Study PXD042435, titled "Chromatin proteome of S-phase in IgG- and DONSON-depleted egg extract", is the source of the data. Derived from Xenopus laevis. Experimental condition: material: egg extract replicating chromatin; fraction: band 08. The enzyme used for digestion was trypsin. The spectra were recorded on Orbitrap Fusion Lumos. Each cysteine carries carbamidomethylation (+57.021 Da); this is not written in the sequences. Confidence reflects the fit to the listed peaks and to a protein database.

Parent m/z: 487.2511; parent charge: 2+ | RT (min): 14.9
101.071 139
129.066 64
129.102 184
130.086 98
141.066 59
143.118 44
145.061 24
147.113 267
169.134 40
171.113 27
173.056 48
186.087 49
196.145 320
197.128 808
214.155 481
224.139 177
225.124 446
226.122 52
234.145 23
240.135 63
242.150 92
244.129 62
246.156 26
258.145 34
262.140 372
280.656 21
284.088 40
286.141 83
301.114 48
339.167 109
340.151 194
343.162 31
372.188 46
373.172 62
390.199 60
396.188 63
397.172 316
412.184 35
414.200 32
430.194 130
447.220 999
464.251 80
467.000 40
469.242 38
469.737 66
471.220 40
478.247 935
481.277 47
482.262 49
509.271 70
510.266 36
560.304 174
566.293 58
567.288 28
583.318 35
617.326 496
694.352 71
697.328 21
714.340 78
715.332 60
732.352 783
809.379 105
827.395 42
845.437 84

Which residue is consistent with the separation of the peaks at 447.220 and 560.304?
Peak-to-peak difference 113.084; matches leucine or isoleucine (L/I), residue mass 113.084.

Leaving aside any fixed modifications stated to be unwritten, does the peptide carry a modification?
The answer is no.

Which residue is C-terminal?
It is lysine (K).

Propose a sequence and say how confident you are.
QLDGLGQDK (prob. 99%)

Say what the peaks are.
101.071 a1, 129.102 y1-H2O, 130.086 y1-NH3, 143.118 int GL-CO, 145.061 int DG-CO, 147.113 y1, 171.113 int GL, 173.056 int DG, 186.087 int GQ, 214.155 a2, 224.139 b2-H2O, 225.124 b2-NH3, 242.150 b2, 244.129 y2-H2O, 262.140 y2, 280.656 y5²⁺, 286.141 int LDG, 301.114 int GQD, 339.167 b3-H2O, 340.151 b3-NH3, 343.162 int DGLG, 372.188 y3-H2O, 373.172 y3-NH3, 390.199 y3, 396.188 b4-H2O, 397.172 b4-NH3, 414.200 b4, 430.194 y4-NH3, 447.220 y4, 478.247 precursor-H2O²⁺, 509.271 b5-H2O, 560.304 y5, 566.293 b6-H2O, 617.326 y6, 694.352 b7-H2O, 714.340 y7-H2O, 715.332 y7-NH3, 732.352 y7, 809.379 b8-H2O, 827.395 b8, 845.437 y8

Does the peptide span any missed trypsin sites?
It has none.

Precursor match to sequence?
Since the calculated m/z is 487.2511, the error works out to 0.0 ppm.

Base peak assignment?
m/z 447.220: y4, the last 4 residues (GQDK), charge 1+.